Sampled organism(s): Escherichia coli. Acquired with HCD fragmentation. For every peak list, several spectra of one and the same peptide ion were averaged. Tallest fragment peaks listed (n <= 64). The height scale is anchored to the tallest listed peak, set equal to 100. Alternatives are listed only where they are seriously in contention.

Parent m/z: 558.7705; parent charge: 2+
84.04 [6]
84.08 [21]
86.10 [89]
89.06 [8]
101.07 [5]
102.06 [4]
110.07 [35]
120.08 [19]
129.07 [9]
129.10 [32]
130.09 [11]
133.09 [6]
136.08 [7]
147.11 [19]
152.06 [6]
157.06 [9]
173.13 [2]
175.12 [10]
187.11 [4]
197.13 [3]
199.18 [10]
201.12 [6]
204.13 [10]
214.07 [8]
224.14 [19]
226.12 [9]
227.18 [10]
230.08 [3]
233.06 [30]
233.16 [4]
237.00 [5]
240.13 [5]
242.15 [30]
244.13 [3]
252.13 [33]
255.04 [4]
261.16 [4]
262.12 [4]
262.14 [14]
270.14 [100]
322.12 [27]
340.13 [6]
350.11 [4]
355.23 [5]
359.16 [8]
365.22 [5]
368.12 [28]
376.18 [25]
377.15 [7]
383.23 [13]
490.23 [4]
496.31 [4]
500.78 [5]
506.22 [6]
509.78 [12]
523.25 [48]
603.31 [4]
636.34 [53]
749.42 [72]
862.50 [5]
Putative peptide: SS(+79.97)LLLFNDK
Match confidence: 55%
Could also be: S(+79.97)SLLLFNDK (confidence 45%)
Source protein: Pyridoxine/pyridoxal/pyridoxamine kinase (pdxK, P40191); Residues: 2-10
Identified fragments, taking the likeliest candidate:
imm. K-NH3: 84.08
imm. L/I: 86.10
imm. F: 120.08
y1-H2O: 129.10
y1-NH3: 130.09
y1: 147.11
b2-H3PO4: 157.06
int LL-CO: 199.18
int LL: 227.18
int ND: 230.08
int LF-CO: 233.16
y2-H2O: 244.13
b2: 255.04
int LF: 261.16
int FN: 262.12
y2: 262.14
b3-H3PO4: 270.14
a3: 340.13
b3-H2O: 350.11
y3-NH3: 359.16
b3: 368.12
y3: 376.18
int FND: 377.15
b4-H3PO4: 383.23
int LFND: 490.23
b5-H3PO4: 496.31
y4-NH3: 506.22
precursor-H3PO4++: 509.78
y4: 523.25
y5: 636.34
y6: 749.42
y7: 862.50